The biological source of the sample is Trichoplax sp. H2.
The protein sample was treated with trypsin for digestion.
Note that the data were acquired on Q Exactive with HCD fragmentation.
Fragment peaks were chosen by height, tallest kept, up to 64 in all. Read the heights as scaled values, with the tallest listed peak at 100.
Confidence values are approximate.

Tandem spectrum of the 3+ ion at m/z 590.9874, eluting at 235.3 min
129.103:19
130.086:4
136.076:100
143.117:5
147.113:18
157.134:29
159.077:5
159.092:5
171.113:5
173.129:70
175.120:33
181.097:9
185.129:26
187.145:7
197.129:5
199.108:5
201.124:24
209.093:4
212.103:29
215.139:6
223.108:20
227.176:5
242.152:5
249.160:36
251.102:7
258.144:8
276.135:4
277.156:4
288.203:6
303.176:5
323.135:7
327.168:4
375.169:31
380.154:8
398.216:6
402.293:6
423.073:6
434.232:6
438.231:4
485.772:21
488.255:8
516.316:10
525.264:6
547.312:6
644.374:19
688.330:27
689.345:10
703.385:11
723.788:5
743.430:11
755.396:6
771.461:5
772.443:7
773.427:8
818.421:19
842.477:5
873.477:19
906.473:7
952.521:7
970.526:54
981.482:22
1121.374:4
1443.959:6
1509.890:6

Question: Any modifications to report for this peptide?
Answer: The answer is no.

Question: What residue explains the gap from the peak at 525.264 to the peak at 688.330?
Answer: The interval measures 163.066 and matches tyrosine (Y), residue mass 163.063.

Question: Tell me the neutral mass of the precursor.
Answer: The neutral mass is 1769.940 Da, from (m/z − 1.00728) × 3.

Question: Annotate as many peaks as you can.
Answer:
mz,ion
175.120,y1 +R
288.203,y2 +L
516.316,y4 +DI
644.374,y5 +Q
772.443,y6 +Q
873.477,y7 +T
970.526,y8 +P
485.772,y8++
185.129,b2 +LA
525.264,b5 +EPN
688.330,b6 +Y
755.396,y6-NH3
952.521,y8-H2O
157.134,a2
171.113,int. PT-CO
181.097,int. PT-H2O
199.108,int. PT
212.103,int. PN
227.176,int. IL
249.160,int. YL-CO
277.156,int. YL
327.168,int. PTQ
375.169,int. PNY
488.255,int. PNYL
136.076,immonium Y

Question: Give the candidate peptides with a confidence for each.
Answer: LAEPNYLPTQQDILR (prob. 90%)